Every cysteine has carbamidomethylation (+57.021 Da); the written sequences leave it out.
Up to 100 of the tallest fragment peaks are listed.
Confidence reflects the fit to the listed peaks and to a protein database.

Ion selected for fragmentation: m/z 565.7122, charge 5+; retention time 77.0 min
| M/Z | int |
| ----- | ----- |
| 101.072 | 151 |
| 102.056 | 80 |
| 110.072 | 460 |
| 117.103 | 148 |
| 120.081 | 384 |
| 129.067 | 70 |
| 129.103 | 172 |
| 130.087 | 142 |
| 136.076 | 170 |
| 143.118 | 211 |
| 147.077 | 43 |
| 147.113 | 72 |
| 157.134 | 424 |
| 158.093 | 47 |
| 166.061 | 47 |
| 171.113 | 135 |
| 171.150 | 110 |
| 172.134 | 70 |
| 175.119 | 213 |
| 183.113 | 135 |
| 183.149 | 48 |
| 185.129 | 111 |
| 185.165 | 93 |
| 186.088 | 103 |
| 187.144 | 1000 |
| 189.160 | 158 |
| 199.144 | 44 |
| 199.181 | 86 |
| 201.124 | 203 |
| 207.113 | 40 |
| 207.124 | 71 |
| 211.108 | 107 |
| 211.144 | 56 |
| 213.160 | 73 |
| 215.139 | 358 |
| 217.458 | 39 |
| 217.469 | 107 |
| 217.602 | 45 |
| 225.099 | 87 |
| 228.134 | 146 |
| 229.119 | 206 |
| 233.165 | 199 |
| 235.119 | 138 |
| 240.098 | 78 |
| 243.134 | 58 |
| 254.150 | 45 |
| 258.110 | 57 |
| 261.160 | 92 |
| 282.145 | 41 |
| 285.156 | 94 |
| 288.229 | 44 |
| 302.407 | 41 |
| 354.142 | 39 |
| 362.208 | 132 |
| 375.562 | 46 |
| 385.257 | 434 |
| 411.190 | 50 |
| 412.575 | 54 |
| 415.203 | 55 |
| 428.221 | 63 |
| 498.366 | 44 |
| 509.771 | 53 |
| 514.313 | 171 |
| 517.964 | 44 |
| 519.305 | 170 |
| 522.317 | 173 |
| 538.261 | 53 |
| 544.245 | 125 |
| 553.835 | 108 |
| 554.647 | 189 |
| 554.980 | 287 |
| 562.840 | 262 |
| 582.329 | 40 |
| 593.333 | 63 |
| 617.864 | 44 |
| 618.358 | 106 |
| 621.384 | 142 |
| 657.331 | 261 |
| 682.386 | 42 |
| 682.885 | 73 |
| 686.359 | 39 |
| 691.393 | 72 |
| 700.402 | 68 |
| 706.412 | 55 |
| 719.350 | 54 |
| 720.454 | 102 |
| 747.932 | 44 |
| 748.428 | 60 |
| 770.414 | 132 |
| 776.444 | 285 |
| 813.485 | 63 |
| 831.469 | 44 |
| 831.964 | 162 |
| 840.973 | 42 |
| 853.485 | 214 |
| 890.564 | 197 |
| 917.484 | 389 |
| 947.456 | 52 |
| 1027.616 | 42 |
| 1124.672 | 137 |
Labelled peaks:
ion	m/z
y(1)	175.119
y(3)	385.257
y(4)	522.317
y(5)	621.384
y(6)	720.454
y(8)	890.564
y(9)	1027.616
y(9)(2+)	514.313
y(10)	1124.672
y(10)(2+)	562.840
y(10)(3+)	375.562
y(12)(2+)	691.393
y(13)(2+)	747.932
y(14)(2+)	776.444
y(14)(3+)	517.964
b(2)	229.119
b(8)	947.456
y(1)-NH3	158.093
y(11)-NH3(2+)	618.358
y(12)-H2O(2+)	682.386
y(15)-H2O(2+)	831.469
y(15)-NH3(2+)	831.964
b(2)-H2O	211.108
b(12)-NH3(2+)	657.331
a(2)	201.124
internal NAV	285.156
imm Q	101.072
imm E	102.056
imm H	110.072
imm F	120.081
y(13)(2+) iso1	748.428
Peptide candidates:
* LDGSFK[+114.0429]NAVVQGLEQPHGLVVHPLR | very high
Modifications: a diglycine remnant of ubiquitin on K6
Elemental formula: C126H202N38O36
Monoisotopic mass: 2823.5144 Da
Share of listed intensity explained: 37%
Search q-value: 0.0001
Residues whose order the peaks leave open: L1-D2, G3-A8, V9-Q11, E14-Q15, G18-L19, P23-L24
Looks chimeric with: TIFIISM[+15.9949]YK, charge 2, m/z 566.31; its peaks: y(1) 147.113, b(2) 215.139, b(3) 362.208, y(4) 544.245, y(6) 770.414, y(7) 917.484

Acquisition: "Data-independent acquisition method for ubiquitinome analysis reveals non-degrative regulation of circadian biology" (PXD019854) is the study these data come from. The biological material was derived from Homo sapiens. Sample conditions: strain: U2OS; material: cells; treatment: MG132 (proteasome inhibitor); dose: 10 µM; time: 4 h; medium: DMEM with 10% fetal bovine serum; extract: diGly (K-ε-GG) antibody enrichment; fraction: pool P1. Digested with trypsin. The spectra come from Q Exactive, and fragmentation was by HCD.